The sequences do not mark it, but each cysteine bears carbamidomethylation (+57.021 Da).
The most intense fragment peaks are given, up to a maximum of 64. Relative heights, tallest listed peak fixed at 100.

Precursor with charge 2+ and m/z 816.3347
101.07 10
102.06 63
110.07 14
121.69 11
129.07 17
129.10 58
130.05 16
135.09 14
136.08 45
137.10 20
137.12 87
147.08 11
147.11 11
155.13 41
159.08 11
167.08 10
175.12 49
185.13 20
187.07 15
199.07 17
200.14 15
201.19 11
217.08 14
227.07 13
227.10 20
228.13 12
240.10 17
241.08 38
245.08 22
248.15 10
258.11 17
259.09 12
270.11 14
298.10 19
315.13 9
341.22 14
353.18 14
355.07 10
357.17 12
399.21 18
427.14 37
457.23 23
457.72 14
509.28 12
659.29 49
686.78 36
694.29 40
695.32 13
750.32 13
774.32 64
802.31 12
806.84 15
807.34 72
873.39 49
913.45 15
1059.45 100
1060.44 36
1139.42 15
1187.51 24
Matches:
#1 EN(+0.98)AEQGEVDMESHR: very strong, 99%
Formula: C63H98N20O29S | Calculated mass: 1630.6529 Da | Explained intensity: 48% | Bonds covered: 8 of 13 | Organism: Homo sapiens | Residues the ladder does not order: E1-N2, A3-E4, G6-E7, M10-E11, S12-H13
Assignments:
101.07 10 imm. Q
102.06 63 a1
110.07 14 imm. H
121.69 11 n/a
129.07 17 n/a
129.10 58 n/a
130.05 16 n/a
135.09 14 n/a
136.08 45 n/a
137.10 20 n/a
137.12 87 n/a
147.08 11 n/a
147.11 11 n/a
155.13 41 n/a
159.08 11 N(+0.98)A-CO internal
167.08 10 n/a
175.12 49 y1
185.13 20 n/a
187.07 15 N(+0.98)A internal
199.07 17 n/a
200.14 15 n/a
201.19 11 n/a
217.08 14 a2
227.07 13 b2-H2O
227.10 20 n/a
228.13 12 n/a
240.10 17 EQ-H2O internal
241.08 38 n/a
245.08 22 b2
248.15 10 n/a
258.11 17 EQ internal
259.09 12 n/a
270.11 14 n/a
298.10 19 b3-H2O
315.13 9 n/a
341.22 14 n/a
353.18 14 n/a
355.07 10 n/a
357.17 12 n/a
399.21 18 y3
427.14 37 b4-H2O
457.23 23 n/a
457.72 14 n/a
509.28 12 n/a
659.29 49 y5
686.78 36 n/a
694.29 40 y12^2
695.32 13 n/a
750.32 13 n/a
774.32 64 y6
802.31 12 n/a
806.84 15 n/a
807.34 72 precursor-H2O^2
873.39 49 y7
913.45 15 n/a
1059.45 100 y9
1060.44 36 n/a
1139.42 15 n/a
1187.51 24 y10

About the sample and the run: organism=Homo sapiens. The sample: material: formalin-fixed paraffin-embedded tumor tissue; clinical group: diffuse large B-cell lymphoma; mixed: patient tumor and super-SILAC cell line standard; extract: tryptic peptides, strong anion exchange fractionation. Enzymatic digestion was performed using trypsin. The experiment used HCD for fragmentation.